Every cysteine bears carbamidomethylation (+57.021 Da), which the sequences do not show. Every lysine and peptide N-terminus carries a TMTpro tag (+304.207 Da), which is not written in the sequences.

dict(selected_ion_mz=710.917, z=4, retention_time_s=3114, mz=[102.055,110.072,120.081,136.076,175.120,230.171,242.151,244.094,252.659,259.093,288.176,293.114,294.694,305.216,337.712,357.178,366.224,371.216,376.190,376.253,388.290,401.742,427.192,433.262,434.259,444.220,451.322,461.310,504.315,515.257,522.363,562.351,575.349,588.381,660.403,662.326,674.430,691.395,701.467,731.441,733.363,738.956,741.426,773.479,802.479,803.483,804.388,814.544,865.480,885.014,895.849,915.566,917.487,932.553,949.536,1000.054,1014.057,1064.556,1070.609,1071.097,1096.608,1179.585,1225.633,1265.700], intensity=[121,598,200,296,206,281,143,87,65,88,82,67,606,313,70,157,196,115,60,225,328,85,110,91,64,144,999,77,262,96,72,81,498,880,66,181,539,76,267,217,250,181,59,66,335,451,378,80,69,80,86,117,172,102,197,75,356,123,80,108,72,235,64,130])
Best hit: AQAVGALKEEYEELLHK
Est. probability: 99%
Modifications: only the fixed ones
Elemental formula: C110[13C]21H213N25[15N]6O37
Calculated monoisotopic mass: 2839.6265 Da
Intensity explained: 63%
Bond coverage: 15 of 16
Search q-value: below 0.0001
Protein's organism: Mus musculus
Stretches of unproven order: V4-G5
Ions assigned: 102.055 -> immonium E, 110.072 -> immonium H, 136.076 -> immonium Y, 242.151 -> internal GAL, 259.093 -> internal EE, 293.114 -> internal EY, 294.694 -> y2 2+, 305.216 -> tag ion, 376.253 -> b1, 451.322 -> y1, 504.315 -> b2, 562.351 -> internal KE, 575.349 -> b3, 588.381 -> y2, 674.430 -> b8 2+, 691.395 -> internal KEE, 701.467 -> y3, 731.441 -> b5, 738.956 -> b9 2+, 802.479 -> b6, 803.483 -> b10 2+, 814.544 -> y4, 885.014 -> b11 2+, 915.566 -> b7, 949.536 -> b12 2+, 1014.057 -> b13 2+, 1070.609 -> b14 2+

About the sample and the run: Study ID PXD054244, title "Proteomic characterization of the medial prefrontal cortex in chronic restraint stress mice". Origin (species): Mus musculus. Sample conditions: material: medial prefrontal cortex. For digestion, trypsin was used. What were the spectra measured on? Orbitrap Fusion Lumos.